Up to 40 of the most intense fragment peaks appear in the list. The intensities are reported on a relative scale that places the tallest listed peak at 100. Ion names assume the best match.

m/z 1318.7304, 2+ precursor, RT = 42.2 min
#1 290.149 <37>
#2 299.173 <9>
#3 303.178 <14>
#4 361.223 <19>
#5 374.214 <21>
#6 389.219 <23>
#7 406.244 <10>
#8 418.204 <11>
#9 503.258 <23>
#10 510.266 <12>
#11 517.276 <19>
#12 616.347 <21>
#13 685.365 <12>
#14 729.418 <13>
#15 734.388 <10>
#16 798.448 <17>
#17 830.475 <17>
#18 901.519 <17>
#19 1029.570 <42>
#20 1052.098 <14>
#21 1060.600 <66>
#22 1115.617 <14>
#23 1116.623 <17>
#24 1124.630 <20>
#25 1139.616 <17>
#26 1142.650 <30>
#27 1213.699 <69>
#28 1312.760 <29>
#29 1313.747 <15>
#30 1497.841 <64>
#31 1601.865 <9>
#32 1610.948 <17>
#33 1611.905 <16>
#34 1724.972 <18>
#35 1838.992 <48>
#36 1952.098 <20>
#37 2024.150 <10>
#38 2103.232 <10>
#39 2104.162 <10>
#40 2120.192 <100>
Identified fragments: 303.178: y3; 374.214: y4; 503.258: y5; 616.347: y6; 729.418: y7; 830.475: y8; 901.519: y9; 1029.570: y10; 1142.650: y11; 1213.699: y12; 1312.760: y13; 1497.841: y15; 1610.948: y16; 1724.972: y17; 1838.992: y18; 1952.098: y19; 2120.192: y21; 1060.600: y21++; 1124.630: y22++; 290.149: b3; 389.219: b4; 517.276: b5; 685.365: b7; 798.448: b8; 1139.616: b11; 1052.098: y21-NH3++; 1115.617: y22-H2O++; 361.223: a4; 299.173: int. AVQ; 510.266: int. PAINN
Candidates, best first: {"FAAVQPAINNLGQVAIQATLLEAAGR": "99%"}
Modified residues: none
Mass error: +0.6 ppm
Bond coverage: 19 of 25
From protein: MYXO-CTERM domain-containing protein (MXAN_5453, Q1D177)
Position in protein: 327-352
Protein's organism: Myxococcus xanthus
Observed mass: 2635.446 Da
Residues whose order the peaks leave open: F1-A3, P6-A7, G12-Q13, A24-R26

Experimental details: This sample is of Myxococcus xanthus DK 1622 origin. Protease: trypsin. Instrument: Orbitrap Exploris 480; fragmentation: HCD.